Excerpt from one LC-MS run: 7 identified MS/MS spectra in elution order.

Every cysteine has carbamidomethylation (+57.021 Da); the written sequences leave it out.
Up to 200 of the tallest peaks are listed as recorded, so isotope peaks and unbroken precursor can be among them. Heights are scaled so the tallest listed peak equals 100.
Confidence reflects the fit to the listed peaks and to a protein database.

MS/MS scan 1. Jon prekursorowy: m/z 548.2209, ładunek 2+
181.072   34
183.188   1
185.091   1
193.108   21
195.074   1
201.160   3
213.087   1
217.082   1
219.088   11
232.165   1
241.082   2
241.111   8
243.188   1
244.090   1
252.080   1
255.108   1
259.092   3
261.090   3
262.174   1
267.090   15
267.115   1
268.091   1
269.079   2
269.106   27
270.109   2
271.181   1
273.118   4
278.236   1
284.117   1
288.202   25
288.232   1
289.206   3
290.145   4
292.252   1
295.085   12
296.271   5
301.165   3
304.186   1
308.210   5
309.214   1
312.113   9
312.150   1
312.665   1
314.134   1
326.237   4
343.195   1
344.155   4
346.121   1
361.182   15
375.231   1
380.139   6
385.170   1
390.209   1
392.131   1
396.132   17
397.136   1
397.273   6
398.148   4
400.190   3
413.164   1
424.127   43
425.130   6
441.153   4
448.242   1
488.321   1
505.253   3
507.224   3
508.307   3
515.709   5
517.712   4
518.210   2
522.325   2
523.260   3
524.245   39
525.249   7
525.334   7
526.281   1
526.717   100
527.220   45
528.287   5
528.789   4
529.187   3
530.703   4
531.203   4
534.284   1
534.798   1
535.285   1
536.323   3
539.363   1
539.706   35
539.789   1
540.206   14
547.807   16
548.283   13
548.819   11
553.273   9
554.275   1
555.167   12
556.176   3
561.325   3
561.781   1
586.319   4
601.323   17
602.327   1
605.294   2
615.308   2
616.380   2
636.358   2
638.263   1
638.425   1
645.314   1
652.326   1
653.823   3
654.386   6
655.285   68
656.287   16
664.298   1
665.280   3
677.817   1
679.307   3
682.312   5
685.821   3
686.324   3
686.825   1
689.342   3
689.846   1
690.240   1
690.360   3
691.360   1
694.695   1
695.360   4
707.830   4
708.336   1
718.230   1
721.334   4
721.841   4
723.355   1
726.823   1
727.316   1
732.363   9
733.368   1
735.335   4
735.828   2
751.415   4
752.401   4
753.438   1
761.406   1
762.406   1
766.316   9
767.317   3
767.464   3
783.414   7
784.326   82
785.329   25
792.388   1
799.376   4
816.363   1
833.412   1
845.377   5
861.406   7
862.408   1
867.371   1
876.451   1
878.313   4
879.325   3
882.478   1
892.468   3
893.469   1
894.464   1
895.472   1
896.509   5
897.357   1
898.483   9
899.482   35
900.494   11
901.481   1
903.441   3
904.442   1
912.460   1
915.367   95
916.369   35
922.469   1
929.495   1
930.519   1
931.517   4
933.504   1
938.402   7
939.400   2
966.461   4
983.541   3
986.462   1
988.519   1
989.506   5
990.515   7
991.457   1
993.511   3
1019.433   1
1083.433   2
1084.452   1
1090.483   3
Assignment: (carb)-HMEMYADR (confidence 0.99)
Error: -0.1 ppm
Source protein: Acetyl-CoA carboxylase 1 (ACACA, Q13085)
Organism: Homo sapiens
Peak assignments:
181.07 b1
273.12 y2-NH3
284.12 a2
290.15 y2
312.11 b2
344.16 y3-NH3
361.18 y3
392.13 internal MEM
413.16 a3
441.15 b3
507.22 y4-NH3
524.25 y4
525.25 y4 isotope
539.71 prec-NH3++
540.21 prec-NH3++ isotope
638.26 y5-NH3
655.29 y5
656.29 y5 isotope
766.32 y6-H2O
767.32 y6-H2O isotope
784.33 y6
785.33 y6 isotope
897.36 y7-H2O
915.37 y7
916.37 y7 isotope

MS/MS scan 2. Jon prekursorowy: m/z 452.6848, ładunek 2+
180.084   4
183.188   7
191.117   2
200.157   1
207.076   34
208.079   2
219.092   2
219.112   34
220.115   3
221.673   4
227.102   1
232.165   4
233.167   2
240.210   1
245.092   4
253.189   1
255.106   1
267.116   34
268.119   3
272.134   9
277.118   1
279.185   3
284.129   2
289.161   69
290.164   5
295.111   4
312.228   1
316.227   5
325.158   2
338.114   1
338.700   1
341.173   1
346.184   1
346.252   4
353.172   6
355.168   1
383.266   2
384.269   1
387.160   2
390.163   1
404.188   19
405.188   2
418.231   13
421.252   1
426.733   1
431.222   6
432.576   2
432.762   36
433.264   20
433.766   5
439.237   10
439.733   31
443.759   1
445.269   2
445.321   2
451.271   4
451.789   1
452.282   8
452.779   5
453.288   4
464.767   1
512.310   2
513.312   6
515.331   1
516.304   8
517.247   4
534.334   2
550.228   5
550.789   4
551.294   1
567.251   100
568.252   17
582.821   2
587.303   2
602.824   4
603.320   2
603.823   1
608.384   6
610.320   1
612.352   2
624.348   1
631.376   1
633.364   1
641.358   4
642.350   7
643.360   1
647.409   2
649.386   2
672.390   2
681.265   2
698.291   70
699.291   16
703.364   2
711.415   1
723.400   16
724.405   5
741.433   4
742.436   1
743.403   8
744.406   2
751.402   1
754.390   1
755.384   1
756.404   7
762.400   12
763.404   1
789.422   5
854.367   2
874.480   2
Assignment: (carb)-YMYDNR (confidence 0.90)
Error: +0.6 ppm
Source protein: Glutamine--fructose-6-phosphate aminotransferase [isomerizing] 1 (GFPT1, Q06210)
Organism: Homo sapiens
Peak assignments:
207.08 b1
208.08 b1 isotope
267.12 internal MY-CO
268.12 internal MY-CO isotope
272.13 y2-NH3
284.13 y4++
289.16 y2
290.16 y2 isotope
295.11 internal MY
338.11 b2
387.16 y3-NH3
404.19 y3
405.19 y3 isotope
550.23 y4-NH3
567.25 y4
568.25 y4 isotope
681.27 y5-NH3
698.29 y5
699.29 y5 isotope

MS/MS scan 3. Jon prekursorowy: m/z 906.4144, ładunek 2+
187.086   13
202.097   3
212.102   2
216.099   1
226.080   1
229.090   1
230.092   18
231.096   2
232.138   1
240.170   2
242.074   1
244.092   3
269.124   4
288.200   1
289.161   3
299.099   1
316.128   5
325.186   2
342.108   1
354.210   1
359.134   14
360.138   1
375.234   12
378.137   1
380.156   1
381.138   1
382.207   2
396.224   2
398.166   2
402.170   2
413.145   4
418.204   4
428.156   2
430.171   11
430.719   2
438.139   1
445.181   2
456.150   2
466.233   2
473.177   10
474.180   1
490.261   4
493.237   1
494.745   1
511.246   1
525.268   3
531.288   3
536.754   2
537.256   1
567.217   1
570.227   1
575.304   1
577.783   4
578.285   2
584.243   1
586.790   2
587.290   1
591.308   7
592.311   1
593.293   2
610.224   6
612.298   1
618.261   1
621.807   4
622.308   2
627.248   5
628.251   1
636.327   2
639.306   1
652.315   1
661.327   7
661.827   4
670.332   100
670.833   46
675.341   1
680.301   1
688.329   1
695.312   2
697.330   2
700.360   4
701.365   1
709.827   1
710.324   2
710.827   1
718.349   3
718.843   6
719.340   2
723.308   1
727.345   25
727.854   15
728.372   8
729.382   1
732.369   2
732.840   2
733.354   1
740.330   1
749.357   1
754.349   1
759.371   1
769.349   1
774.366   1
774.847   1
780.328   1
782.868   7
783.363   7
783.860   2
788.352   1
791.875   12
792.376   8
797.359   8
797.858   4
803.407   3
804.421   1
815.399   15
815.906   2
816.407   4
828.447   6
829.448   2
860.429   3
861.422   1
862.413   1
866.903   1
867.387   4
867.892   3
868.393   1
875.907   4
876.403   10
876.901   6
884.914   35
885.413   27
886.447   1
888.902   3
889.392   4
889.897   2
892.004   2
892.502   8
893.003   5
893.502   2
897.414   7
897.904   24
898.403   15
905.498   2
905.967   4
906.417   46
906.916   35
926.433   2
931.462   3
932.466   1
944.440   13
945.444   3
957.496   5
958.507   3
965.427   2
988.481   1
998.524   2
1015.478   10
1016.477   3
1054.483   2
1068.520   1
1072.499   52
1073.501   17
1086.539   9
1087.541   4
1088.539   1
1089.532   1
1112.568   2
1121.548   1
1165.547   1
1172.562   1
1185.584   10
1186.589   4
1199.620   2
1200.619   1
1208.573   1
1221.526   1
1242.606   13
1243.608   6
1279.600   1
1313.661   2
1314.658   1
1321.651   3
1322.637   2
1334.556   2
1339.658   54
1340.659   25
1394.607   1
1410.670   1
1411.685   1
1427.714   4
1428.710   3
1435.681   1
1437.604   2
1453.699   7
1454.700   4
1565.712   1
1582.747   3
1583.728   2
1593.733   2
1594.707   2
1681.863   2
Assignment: (carb)-WENPGLGAESHTDSLR (confidence 0.99)
Error: -5.1 ppm
Source protein: LIM domain and actin-binding protein 1 (LIMA1, Q9UHB6)
Organism: Homo sapiens
Peak assignments:
202.10 a1
212.10 internal NP
216.10 internal EN-CO
226.08 internal EN-H2O
230.09 b1
231.10 b1 isotope
244.09 internal EN
269.12 internal NPG
288.20 y2
325.19 internal PGLG
359.13 b2
360.14 b2 isotope
375.23 y3
382.21 internal NPGL
396.22 internal PGLGA
398.17 internal ENPG
445.18 a3
456.15 b3-NH3
473.18 b3
474.18 b3 isotope
490.26 y4
525.27 internal PGLGAE
536.75 y10++
537.26 y10++ isotope
570.23 b4
591.31 y5
592.31 y5 isotope
593.29 y11++
610.22 b5-NH3
621.81 y12++
622.31 y12++ isotope
627.25 b5
628.25 b5 isotope
661.33 y13-H2O++
661.83 y13-H2O++ isotope
670.33 y13++
670.83 y13++ isotope
718.35 y14-H2O++
718.84 y14-NH3++
719.34 y14-NH3++ isotope
723.31 b6-NH3
728.37 y6
729.38 y6 isotope
740.33 b6
780.33 b7-NH3
782.87 y15-H2O++
783.36 y15-NH3++
783.86 y15-NH3++ isotope
791.88 y15++
792.38 y15++ isotope
797.36 b7
815.40 y7
816.41 y7 isotope
897.41 prec-H2O++
897.90 prec-NH3++
898.40 prec-NH3++ isotope
906.42 prec++
906.92 prec++ isotope
926.43 y8-H2O
944.44 y8
945.44 y8 isotope
1015.48 y9
1016.48 y9 isotope
1054.48 y10-H2O
1072.50 y10
1073.50 y10 isotope
1185.58 y11
1186.59 y11 isotope
1221.53 b11
1242.61 y12
1243.61 y12 isotope
1321.65 y13-H2O
1322.64 y13-NH3
1339.66 y13
1340.66 y13 isotope
1435.68 y14-H2O
1437.60 b13
1453.70 y14
1454.70 y14 isotope
1565.71 y15-NH3
1582.75 y15

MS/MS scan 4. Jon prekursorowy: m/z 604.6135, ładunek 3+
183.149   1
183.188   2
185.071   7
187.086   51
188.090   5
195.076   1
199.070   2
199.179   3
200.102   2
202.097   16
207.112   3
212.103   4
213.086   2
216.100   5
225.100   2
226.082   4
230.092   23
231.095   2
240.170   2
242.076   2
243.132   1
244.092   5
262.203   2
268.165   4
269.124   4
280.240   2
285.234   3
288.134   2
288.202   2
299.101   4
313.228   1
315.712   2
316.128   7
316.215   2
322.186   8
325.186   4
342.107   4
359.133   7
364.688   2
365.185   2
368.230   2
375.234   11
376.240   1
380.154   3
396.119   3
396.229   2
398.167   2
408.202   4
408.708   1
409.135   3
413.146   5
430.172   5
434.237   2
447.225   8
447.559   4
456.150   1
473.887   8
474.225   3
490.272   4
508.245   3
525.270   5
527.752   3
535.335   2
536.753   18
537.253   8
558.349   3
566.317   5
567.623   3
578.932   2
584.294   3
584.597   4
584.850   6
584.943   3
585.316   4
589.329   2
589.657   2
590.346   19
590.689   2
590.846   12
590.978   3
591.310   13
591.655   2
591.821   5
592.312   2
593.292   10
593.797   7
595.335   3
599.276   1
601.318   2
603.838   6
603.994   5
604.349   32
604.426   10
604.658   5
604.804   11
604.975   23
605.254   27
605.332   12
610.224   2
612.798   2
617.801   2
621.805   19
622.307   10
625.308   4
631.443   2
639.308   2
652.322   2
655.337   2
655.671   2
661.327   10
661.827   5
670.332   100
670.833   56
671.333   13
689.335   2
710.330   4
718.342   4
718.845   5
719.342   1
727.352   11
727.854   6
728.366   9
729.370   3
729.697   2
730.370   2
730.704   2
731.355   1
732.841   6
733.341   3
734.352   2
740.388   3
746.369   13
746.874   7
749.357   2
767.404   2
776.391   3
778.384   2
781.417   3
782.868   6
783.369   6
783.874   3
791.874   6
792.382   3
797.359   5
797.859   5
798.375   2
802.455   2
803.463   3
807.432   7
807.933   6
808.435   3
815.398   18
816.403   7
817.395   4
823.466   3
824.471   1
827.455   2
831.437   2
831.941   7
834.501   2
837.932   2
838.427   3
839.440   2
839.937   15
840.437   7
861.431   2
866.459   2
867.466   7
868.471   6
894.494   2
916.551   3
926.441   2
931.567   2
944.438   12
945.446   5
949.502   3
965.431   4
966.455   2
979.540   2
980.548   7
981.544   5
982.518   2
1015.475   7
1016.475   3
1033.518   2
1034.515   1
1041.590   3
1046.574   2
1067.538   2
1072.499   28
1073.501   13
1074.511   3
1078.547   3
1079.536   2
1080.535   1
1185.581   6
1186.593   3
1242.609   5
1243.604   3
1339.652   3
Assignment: (carb)-WENPGLGAESHTDSLR (confidence 0.99)
Error: -2.6 ppm
Source protein: LIM domain and actin-binding protein 1 (LIMA1, Q9UHB6)
Organism: Homo sapiens
Peak assignments:
202.10 a1
212.10 internal NP
226.08 internal EN-H2O
230.09 b1
231.10 b1 isotope
244.09 internal EN
268.17 internal PGL
269.12 internal NPG
288.20 y2
325.19 internal PGLG
359.13 b2
364.69 y6++
375.23 y3
376.24 y3 isotope
398.17 internal ENPG
408.20 y7++
447.23 y13+++
447.56 y13+++ isotope
456.15 b3-NH3
508.25 y9++
527.75 y10-H2O++
536.75 y10++
537.25 y10++ isotope
584.29 y11-H2O++
591.31 y5
592.31 y5 isotope
593.29 y11++
593.80 y11++ isotope
610.22 b5-NH3
612.80 y12-H2O++
621.81 y12++
622.31 y12++ isotope
661.33 y13-H2O++
661.83 y13-H2O++ isotope
670.33 y13++
670.83 y13++ isotope
671.33 y13++ 2nd isotope
718.34 y14-H2O++
718.85 y14-NH3++
719.34 y14-NH3++ isotope
727.35 y14++
727.85 y14++ isotope
728.37 y6
729.37 y6 isotope
730.37 y6 2nd isotope
782.87 y15-H2O++
783.37 y15-H2O++ isotope
783.87 y15-H2O++ 2nd isotope
791.87 y15++
792.38 y15++ isotope
797.36 b7
798.38 y7-NH3
815.40 y7
816.40 y7 isotope
944.44 y8
945.45 y8 isotope
1015.48 y9
1016.48 y9 isotope
1072.50 y10
1073.50 y10 isotope
1074.51 y10 2nd isotope
1185.58 y11
1186.59 y11 isotope
1242.61 y12
1243.60 y12 isotope
1339.65 y13

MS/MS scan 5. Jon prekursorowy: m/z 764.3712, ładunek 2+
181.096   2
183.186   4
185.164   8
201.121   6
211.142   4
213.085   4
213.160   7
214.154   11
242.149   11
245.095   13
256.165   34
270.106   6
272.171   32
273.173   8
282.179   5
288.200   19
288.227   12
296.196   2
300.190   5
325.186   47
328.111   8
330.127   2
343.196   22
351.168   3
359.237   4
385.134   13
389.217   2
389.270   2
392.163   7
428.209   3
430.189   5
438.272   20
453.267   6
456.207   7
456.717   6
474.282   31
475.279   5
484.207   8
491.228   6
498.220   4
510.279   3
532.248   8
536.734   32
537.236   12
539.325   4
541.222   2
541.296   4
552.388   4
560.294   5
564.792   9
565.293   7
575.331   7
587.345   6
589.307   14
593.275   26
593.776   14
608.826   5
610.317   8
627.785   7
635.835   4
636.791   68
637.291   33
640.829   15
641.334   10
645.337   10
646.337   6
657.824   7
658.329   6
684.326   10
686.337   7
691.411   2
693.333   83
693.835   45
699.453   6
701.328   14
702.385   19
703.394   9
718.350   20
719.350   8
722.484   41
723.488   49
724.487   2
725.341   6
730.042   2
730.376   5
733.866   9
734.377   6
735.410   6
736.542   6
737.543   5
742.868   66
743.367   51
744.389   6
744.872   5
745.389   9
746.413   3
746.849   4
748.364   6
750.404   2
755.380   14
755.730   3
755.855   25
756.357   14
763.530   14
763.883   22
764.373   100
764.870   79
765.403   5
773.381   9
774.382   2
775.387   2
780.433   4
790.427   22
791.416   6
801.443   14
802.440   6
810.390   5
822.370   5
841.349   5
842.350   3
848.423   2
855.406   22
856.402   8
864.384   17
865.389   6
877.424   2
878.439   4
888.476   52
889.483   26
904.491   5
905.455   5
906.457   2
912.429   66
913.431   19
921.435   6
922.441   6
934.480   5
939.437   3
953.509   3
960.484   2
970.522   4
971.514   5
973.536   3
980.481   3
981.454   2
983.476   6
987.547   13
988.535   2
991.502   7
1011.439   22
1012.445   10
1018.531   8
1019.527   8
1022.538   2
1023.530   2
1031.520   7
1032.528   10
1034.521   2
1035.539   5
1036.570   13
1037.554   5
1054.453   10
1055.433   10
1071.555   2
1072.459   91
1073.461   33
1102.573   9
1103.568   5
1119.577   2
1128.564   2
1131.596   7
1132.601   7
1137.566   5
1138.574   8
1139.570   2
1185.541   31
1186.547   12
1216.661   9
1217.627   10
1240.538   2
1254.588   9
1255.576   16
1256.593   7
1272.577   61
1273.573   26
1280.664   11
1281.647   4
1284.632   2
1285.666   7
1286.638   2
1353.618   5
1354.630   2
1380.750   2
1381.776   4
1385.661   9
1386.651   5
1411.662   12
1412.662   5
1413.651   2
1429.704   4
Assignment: (carb)-VLSLCGHEDWIR (confidence 0.99)
Error: -1.4 ppm
Source protein: Elongator complex protein 2 (ELP2, Q6IA86)
Organism: Homo sapiens
Peak assignments:
201.12 internal LS
256.17 b2
288.20 y2
325.19 b3-H2O
343.20 b3
428.21 y6++
438.27 b4-H2O
456.72 y7++
474.28 y3
536.73 y8++
537.24 y8++ isotope
589.31 y4
593.28 y9++
593.78 y9++ isotope
627.79 y10-H2O++
636.79 y10++
637.29 y10++ isotope
684.33 y11-H2O++
693.33 y11++
693.84 y11++ isotope
701.33 y5-NH3
718.35 y5
719.35 y5 isotope
755.86 prec-NH3++
756.36 prec-NH3++ isotope
764.37 prec++
764.87 prec++ isotope
810.39 b7
855.41 y6
856.40 y6 isotope
912.43 y7
913.43 y7 isotope
939.44 b8
1054.45 b9
1055.43 y8-NH3
1072.46 y8
1073.46 y8 isotope
1185.54 y9
1186.55 y9 isotope
1240.54 b10
1272.58 y10
1273.57 y10 isotope
1353.62 b11
1354.63 b11 isotope
1385.66 y11

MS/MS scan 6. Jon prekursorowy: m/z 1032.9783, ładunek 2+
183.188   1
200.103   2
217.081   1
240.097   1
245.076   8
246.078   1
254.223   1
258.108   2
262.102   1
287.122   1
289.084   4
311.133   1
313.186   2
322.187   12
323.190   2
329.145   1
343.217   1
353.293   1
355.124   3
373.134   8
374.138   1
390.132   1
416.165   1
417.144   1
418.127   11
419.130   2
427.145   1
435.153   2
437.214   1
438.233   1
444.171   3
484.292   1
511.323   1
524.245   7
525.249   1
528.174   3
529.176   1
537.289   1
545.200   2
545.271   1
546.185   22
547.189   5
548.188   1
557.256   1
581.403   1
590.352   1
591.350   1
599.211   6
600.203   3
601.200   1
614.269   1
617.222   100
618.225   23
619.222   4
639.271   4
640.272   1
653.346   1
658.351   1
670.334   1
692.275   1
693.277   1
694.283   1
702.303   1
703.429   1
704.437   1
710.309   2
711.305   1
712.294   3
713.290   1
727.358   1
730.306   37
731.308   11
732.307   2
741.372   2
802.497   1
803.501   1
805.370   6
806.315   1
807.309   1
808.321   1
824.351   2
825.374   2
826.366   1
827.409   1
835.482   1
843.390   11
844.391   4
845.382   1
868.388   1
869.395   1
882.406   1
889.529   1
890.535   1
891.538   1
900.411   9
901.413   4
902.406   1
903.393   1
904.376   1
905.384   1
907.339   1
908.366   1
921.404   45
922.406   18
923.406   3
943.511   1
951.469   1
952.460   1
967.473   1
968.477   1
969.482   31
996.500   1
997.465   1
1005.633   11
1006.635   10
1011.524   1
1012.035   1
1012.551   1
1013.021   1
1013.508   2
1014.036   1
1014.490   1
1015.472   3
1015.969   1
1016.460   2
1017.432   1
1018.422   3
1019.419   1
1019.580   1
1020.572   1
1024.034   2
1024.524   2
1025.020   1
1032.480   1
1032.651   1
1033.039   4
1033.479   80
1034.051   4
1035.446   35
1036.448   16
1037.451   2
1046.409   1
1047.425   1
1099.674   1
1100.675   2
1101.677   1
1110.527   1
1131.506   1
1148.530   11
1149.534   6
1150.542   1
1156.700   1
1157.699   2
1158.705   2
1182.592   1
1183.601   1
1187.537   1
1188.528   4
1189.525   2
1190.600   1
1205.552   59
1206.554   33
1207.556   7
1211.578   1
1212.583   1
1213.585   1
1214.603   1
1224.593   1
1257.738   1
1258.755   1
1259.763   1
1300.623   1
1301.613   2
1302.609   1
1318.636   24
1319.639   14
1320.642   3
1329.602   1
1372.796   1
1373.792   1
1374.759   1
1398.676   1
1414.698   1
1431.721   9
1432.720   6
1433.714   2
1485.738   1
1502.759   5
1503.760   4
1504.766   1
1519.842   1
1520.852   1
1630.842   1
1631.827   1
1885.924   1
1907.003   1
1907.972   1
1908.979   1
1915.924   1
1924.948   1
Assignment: (carb)-M(ox)DEQALLGLNPNADSDFR (confidence 0.90)
Error: +9.8 ppm
Source protein: Exportin-T (XPOT, O43592)
Organism: Homo sapiens
Peak assignments:
200.10 internal QA
217.08 internal DE-CO
240.10 internal EQ-H2O
245.08 internal DE
246.08 internal DE isotope
258.11 internal EQ
311.13 internal EQA-H2O
313.19 internal QAL
322.19 y2
323.19 y2 isotope
329.15 internal EQA
355.12 internal DEQ-H2O
373.13 internal DEQ
374.14 internal DEQ isotope
437.21 y3
444.17 internal DEQA
524.25 y4
525.25 y4 isotope
639.27 y5
640.27 y5 isotope
710.31 y6
711.31 y6 isotope
824.35 y7
903.39 y8-H2O
904.38 y8-NH3
905.38 y8-NH3 isotope
921.40 y8
922.41 y8 isotope
923.41 y8 2nd isotope
1017.43 y9-H2O
1018.42 y9-NH3
1019.42 y9-NH3 isotope
1035.45 y9
1036.45 y9 isotope
1037.45 y9 2nd isotope
1131.51 y10-NH3
1148.53 y10
1149.53 y10 isotope
1150.54 y10 2nd isotope
1187.54 y11-H2O
1188.53 y11-NH3
1189.53 y11-NH3 isotope
1205.55 y11
1206.55 y11 isotope
1207.56 y11 2nd isotope
1300.62 y12-H2O
1301.61 y12-NH3
1302.61 y12-NH3 isotope
1318.64 y12
1319.64 y12 isotope
1320.64 y12 2nd isotope
1414.70 y13-NH3
1431.72 y13
1432.72 y13 isotope
1433.71 y13 2nd isotope
1485.74 y14-NH3
1502.76 y14
1503.76 y14 isotope
1504.77 y14 2nd isotope

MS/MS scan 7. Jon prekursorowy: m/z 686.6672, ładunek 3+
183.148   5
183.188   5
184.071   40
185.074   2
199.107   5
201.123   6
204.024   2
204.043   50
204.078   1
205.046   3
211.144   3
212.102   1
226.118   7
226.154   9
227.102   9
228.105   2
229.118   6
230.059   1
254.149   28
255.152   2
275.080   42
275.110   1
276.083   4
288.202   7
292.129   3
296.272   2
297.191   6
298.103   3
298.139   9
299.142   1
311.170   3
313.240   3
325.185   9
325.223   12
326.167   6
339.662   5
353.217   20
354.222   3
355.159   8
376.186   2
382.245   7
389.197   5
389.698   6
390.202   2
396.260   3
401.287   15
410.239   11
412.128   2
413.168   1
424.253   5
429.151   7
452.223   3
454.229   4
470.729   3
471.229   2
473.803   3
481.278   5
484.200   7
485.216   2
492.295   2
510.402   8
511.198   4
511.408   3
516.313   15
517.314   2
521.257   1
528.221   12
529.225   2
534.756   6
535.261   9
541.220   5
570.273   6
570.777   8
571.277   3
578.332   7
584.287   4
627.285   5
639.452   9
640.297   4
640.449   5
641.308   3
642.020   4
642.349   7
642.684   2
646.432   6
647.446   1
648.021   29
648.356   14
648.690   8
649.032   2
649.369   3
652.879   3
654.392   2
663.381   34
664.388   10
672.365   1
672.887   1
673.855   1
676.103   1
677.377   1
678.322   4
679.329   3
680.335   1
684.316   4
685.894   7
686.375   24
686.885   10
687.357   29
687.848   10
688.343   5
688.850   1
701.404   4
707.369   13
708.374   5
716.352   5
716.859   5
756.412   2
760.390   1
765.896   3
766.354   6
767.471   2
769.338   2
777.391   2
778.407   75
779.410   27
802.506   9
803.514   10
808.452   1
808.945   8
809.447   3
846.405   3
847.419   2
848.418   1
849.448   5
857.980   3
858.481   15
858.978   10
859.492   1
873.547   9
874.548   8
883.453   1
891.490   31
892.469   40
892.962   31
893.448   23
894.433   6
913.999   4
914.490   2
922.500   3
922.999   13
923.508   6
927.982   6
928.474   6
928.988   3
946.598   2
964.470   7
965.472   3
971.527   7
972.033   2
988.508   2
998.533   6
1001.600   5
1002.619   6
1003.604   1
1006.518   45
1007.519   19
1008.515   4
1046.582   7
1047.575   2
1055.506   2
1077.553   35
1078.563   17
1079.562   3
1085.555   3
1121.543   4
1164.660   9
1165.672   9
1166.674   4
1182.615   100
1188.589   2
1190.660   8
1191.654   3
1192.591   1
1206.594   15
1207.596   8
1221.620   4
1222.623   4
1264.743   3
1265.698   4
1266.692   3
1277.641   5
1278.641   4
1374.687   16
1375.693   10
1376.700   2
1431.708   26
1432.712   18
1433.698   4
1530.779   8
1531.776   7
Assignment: (carb)-CAPGVVGPAEADIDFDIIR (confidence 0.99)
Error: -4.4 ppm
Source protein: Filamin-A (FLNA, P21333)
Organism: Homo sapiens
Peak assignments:
201.12 internal DI-CO
204.04 b1
205.05 b1 isotope
226.12 internal APG
229.12 internal DI
254.15 internal PGV
255.15 internal PGV isotope
275.08 b2
276.08 b2 isotope
288.20 y2
298.14 internal PAE
299.14 internal PAE isotope
325.19 internal APGV
353.22 internal PGVV
354.22 internal PGVV isotope
355.16 internal GPAE
376.19 internal IDF
401.29 y3
410.24 internal PGVVG
429.15 b4
484.20 internal PAEAD
516.31 y4
517.31 y4 isotope
528.22 b5
529.23 b5 isotope
627.29 b6
663.38 y5
664.39 y5 isotope
684.32 b7
716.35 y13++
716.86 y13++ isotope
760.39 y6-H2O
765.90 y14++
778.41 y6
779.41 y6 isotope
883.45 y17-H2O++
891.49 y7
892.47 y17++
892.96 y17++ isotope
927.98 y18++
988.51 y8-H2O
1006.52 y8
1007.52 y8 isotope
1008.52 y8 2nd isotope
1077.55 y9
1078.56 y9 isotope
1079.56 y9 2nd isotope
1188.59 y10-H2O
1206.59 y10
1207.60 y10 isotope
1277.64 y11
1278.64 y11 isotope
1374.69 y12
1375.69 y12 isotope
1376.70 y12 2nd isotope
1431.71 y13
1432.71 y13 isotope
1530.78 y14
1531.78 y14 isotope

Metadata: Species sampled: Homo sapiens. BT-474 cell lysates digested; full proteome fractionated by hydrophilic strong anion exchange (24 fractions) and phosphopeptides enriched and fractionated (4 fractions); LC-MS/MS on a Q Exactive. Conditions of this sample: strain: BT-474; material: cultured breast cancer cells; extract: full proteome, hydrophilic strong anion exchange fractionation; fraction: 17. The digest was prepared with trypsin. Spectra were acquired by HCD fragmentation.